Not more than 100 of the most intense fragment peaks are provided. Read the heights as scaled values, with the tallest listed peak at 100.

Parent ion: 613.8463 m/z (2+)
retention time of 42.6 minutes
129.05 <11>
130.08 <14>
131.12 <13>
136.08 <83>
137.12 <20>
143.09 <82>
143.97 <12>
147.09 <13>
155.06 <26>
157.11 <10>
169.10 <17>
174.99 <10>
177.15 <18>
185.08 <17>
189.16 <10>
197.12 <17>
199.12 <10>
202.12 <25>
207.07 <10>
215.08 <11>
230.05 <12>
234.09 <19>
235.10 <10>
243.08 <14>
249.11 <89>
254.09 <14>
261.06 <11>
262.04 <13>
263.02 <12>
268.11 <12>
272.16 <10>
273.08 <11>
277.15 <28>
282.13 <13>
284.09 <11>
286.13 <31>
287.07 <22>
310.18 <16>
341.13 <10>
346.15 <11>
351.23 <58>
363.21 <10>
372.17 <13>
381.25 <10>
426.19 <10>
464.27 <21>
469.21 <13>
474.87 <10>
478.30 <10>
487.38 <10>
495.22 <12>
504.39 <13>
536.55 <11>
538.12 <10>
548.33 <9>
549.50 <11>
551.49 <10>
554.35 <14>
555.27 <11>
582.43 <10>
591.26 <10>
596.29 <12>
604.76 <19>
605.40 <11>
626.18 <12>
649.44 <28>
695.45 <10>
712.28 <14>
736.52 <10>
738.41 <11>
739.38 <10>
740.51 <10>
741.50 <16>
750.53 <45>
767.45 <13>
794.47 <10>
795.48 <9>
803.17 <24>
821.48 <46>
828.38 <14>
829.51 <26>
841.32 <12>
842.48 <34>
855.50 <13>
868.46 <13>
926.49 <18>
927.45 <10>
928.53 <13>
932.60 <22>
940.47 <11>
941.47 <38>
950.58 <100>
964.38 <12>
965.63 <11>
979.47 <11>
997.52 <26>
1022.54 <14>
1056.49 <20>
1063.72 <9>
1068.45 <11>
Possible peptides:
* YLEATGQLPVK[+8.0142] (prob. 0.99)
PTMs: a heavy SILAC label on K11; Chemical formula: C50[13C]6H91N11[15N]2O17; Monoisotopic mass: 1225.6798 Da; Error: -1.4 ppm; Backbone bonds with an ion: 9 of 10; Protein: Elongation factor G, mitochondrial (GFM1, Q96RP9); Species: Homo sapiens; Stretches of unproven order: G6-Q7
Fragment matches: 950.58 is y9 | 249.11 is a2 | 351.23 is y3 | 821.48 is y8 | 750.53 is y7 | 649.44 is y6 | 277.15 is b2 | 155.06 is y1 | 464.27 is y4 | 604.76 is parent-H2O++ | 254.09 is y2 | 1063.72 is y10

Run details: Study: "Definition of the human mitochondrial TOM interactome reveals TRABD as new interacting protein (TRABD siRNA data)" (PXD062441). The sample was obtained from Homo sapiens. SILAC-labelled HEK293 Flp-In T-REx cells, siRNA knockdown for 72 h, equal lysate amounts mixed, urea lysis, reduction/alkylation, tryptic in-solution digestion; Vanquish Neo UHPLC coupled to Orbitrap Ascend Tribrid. Experimental condition: strain: HEK293 Flp-In T-REx; material: whole cell lysate; medium: SILAC DMEM high glucose with 10% dialyzed FBS; time: 72 h after siRNA transfection; silac mix: TRABD siRNA versus non-targeting siRNA. Protease for the digest: trypsin. MS/MS on Orbitrap Ascend, fragmentation by HCD. Fragment masses are of low resolution, good to about 0.5 m/z.